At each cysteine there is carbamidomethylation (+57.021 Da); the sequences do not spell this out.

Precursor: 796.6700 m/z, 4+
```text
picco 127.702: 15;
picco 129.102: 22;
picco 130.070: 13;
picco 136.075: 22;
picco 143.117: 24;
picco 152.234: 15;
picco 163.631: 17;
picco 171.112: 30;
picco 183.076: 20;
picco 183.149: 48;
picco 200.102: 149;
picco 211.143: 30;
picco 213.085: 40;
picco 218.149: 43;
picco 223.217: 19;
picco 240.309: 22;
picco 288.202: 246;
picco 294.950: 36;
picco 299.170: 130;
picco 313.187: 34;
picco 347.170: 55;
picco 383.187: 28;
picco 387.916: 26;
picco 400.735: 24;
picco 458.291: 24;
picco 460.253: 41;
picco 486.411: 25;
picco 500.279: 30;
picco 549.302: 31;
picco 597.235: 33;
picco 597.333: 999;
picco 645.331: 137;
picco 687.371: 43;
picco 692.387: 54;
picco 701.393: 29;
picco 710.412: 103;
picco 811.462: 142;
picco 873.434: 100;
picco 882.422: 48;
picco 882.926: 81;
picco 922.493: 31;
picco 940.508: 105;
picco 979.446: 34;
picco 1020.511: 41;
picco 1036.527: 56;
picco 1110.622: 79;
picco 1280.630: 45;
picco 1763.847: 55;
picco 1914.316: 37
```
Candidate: AQFLIQEEFNKETGQPLVGIETLPPDLR via the M+1 peak (0.70) or AQFLIQEEFN[Deamidated]KETGQPLVGIETLPPDLR (0.10) or AQFLIQEEFNKETGQ[Deamidated]PLVGIETLPPDLR (0.05)
Protein: Ubiquitin carboxyl-terminal hydrolase 25 (USP25, Q9UHP3); Protein positions: 659-686; Protein's organism: Homo sapiens; Measured neutral mass: 3182.651 Da (M+1 peak)
What each peak is for the leading candidate: y2 = 288.20 | y4 = 500.28 | y5 = 597.33 | y5^2 = 299.17 | y6 = 710.41 | y7 = 811.46 | y8 = 940.51 | y10 = 1110.62 | b2 = 200.10 | b3 = 347.17 | b4 = 460.25 | b6 = 701.39 | b15 = 1763.85 | b15^2 = 882.42 | y8-H2O = 922.49 | b2-NH3 = 183.08 | b15-H2O^2 = 873.43 | internal-GI-CO = 143.12 | internal-GI = 171.11 | internal-PL-CO = 183.15 | internal-PL = 211.14 | internal-PD = 213.09 | b15^2 M+1 = 882.93

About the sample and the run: The biological source of the sample is Homo sapiens. Digestion of the proteins employed trypsin. Precursors were fragmented using HCD.